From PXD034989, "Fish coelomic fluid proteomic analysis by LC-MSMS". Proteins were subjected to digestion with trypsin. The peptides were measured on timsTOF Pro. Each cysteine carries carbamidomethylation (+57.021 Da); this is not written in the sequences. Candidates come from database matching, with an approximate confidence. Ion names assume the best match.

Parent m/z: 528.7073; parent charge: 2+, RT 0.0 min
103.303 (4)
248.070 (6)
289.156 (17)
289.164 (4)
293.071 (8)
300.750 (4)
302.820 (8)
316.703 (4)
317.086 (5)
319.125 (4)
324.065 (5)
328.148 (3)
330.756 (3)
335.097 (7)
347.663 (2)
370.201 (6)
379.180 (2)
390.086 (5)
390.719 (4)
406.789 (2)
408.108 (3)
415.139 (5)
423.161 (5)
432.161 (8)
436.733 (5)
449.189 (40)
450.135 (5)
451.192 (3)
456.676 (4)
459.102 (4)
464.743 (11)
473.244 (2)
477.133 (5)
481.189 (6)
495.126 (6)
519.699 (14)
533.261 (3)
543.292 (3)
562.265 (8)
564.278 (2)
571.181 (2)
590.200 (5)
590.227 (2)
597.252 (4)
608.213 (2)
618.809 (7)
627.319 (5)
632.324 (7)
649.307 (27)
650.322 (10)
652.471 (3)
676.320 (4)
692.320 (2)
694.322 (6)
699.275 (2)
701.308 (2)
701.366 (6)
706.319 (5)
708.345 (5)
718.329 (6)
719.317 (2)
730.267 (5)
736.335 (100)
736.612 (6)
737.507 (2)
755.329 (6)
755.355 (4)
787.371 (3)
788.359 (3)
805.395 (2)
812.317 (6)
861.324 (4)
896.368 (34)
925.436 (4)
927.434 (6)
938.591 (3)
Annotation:
| m/z | ion |
|---|---|
| 248.07 | internal-CS |
| 289.16 | y3 |
| 293.07 | a2 |
| 335.10 | internal-CSS |
| 390.09 | b3-H2O |
| 432.16 | y4-NH3 |
| 449.19 | y4 |
| 495.13 | b4 |
| 519.70 | prec-H2O 2+ |
| 590.20 | b5-H2O |
| 608.21 | b5 |
| 649.31 | y6 |
| 718.33 | y7-H2O |
| 719.32 | y7-NH3 |
| 736.34 | y7 |
| 896.37 | y8 |
Top hit: CCSSICGGR
Conf.: 90%
Modifications: only the fixed ones
Calculated mass: 1055.3947 Da
Cleavages seen: 6 of 8
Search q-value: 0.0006
Order taken from the database: G7-R9